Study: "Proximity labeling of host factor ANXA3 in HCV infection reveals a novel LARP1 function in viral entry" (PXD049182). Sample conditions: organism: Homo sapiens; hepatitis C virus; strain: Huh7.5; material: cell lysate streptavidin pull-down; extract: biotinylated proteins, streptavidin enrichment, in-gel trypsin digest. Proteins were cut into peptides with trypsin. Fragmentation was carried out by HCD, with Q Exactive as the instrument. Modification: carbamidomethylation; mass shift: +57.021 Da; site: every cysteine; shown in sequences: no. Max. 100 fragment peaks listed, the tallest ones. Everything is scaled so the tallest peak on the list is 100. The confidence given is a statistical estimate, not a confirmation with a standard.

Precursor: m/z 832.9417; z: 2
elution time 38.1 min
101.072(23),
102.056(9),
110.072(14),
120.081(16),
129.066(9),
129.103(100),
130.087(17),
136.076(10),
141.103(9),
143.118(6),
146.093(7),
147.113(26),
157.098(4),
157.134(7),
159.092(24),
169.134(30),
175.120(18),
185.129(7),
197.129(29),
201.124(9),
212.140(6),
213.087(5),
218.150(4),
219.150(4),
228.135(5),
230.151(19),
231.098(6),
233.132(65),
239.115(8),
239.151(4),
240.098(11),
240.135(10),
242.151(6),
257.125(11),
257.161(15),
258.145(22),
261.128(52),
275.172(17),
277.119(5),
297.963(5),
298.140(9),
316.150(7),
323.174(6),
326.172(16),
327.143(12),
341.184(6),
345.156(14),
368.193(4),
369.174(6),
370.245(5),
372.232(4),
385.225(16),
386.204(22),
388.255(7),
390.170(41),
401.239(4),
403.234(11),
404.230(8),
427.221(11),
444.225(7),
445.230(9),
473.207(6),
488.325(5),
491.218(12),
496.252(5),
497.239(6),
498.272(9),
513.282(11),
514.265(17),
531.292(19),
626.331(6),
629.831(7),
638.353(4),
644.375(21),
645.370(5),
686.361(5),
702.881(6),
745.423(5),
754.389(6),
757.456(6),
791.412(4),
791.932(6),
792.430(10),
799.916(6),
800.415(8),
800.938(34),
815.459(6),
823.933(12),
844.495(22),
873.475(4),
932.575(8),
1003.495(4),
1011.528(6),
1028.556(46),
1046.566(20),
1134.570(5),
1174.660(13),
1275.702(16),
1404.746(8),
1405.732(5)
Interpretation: M(ox)LETKW(ox)SLLQQQK, fairly high
Explained intensity: 66%
Assigned peaks: 129.103 y1-H2O | 233.132 a2 | 261.128 b2 | 1028.556 y8-H2O | 390.170 b3 | 800.938 precursor-CH4SO 2+ | 197.129 b2-CH4SO | 147.113 y1 | 159.092 imm W | 101.072 imm Q | 258.145 y2-NH3 | 386.204 y3-NH3 | 844.495 y7 | 644.375 y5 | 1046.566 y8 | 230.151 internal TK | 531.292 y4 | 275.172 y2 | 130.087 y1-NH3 | 514.265 y4-NH3 | 326.172 b3-CH4SO | 1275.702 y10 | 257.161 y2-H2O | 1174.660 y9 | 491.218 b4 | 823.933 precursor-H2O 2+ | 403.234 y3 | 257.125 internal QQ | 513.282 y4-H2O | 427.221 b4-CH4SO | 201.124 internal SL | 498.272 internal LQQQ | 102.056 imm E | 1404.746 y11 | 242.151 internal LQ | 212.140 internal TK-H2O | 702.881 y11 2+ | 757.456 y6 | 231.098 internal ET | 473.207 b4-H2O | 213.087 internal ET-H2O | 1003.495 b8-H2O | 638.353 y10 2+